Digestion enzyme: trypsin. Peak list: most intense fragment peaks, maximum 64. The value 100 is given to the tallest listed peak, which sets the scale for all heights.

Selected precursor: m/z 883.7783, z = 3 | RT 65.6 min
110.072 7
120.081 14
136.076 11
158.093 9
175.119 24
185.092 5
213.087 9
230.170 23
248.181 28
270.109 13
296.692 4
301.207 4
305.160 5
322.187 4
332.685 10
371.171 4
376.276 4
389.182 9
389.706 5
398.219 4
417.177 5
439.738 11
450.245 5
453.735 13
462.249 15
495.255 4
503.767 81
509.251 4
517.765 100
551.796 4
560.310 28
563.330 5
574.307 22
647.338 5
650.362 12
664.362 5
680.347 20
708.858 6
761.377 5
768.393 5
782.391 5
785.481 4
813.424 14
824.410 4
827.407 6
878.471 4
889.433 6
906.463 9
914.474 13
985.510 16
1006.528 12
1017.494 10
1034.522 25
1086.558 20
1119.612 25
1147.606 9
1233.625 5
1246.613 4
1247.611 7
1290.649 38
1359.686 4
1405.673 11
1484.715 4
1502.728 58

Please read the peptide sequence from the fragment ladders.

The precursor, m/z 883.7783 with charge state 3+, has neutral mass 2648.313 Da.

The y-ion series, read from the C-terminus, with a start of 19.018 (water plus a proton):
y1 175.119: +156.101 = R
y2 322.187: +147.068 = F
y3 450.245: +128.058 = Q
y4 563.330: +113.085 = L/I
y5 650.362: +87.032 = S
y6 813.424: +163.062 = Y
y7 914.474: +101.050 = T
y8 985.510: +71.036 = A
y9 1086.558: +101.048 = T
y10 1233.625: +147.067 = F
y11 1290.649: +57.024 = G
y12 1405.673: +115.024 = D
y13 1502.728: +97.055 = P
From the last y ion to the whole peptide (MH+): 1146.59 = a gap that this step does not resolve

We read the b series from the N-terminus, starting from a proton (1.007):
b? 664.362: +663.355 = a gap that this step does not resolve
b? 906.463: +242.101 = a gap (could be N + Q, in either order)
b? 1034.522: +128.059 = Q
b? 1147.606: +113.084 = L/I
b? 1359.686: +212.080 = a gap (could be D + P, in either order)

These steps get as far as <663.355><242.101>QLPDGFTATYSLQFR, leaving the gaps open. Mass does not tell L from I, so L stands for either.

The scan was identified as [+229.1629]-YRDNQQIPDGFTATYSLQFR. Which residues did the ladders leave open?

663.355: [+229.1629]-YRD, 663.354 by calculation
242.101: NQ, 242.102 by calculation
Calculated mass 2648.319 Da; observed 2648.313 Da.

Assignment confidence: confident
Peaks accounted for: Imm-F at 120.08, Imm-Y at 136.08, y1-NH3 at 158.09, y1 at 175.12, PD-CO internal at 185.09, PD internal at 213.09, intact tag at 230.17, PDG internal at 270.11, y2-NH3 at 305.16, y2 at 322.19, b3(2+) at 332.69, b4(2+) at 389.71, PDGF internal at 417.18, y3 at 450.25, b5(2+) at 453.74, b6-NH3(2+) at 509.25, b6(2+) at 517.77, y4 at 563.33, b7(2+) at 574.31, b3-NH3 at 647.34, y5 at 650.36, b3 at 664.36, b9(2+) at 680.35, b10(2+) at 708.86, b4-NH3 at 761.38, b11(2+) at 782.39, y6 at 813.42, b12-NH3(2+) at 824.41, a5 at 878.47, b5-NH3 at 889.43, b5 at 906.46, y7 at 914.47, y8 at 985.51, a6 at 1006.53, b6-NH3 at 1017.49, b6 at 1034.52, y9 at 1086.56, a7 at 1119.61, b7 at 1147.61, y10 at 1233.63, y11 at 1290.65, b9 at 1359.69, y12 at 1405.67, y13-H2O at 1484.72, y13 at 1502.73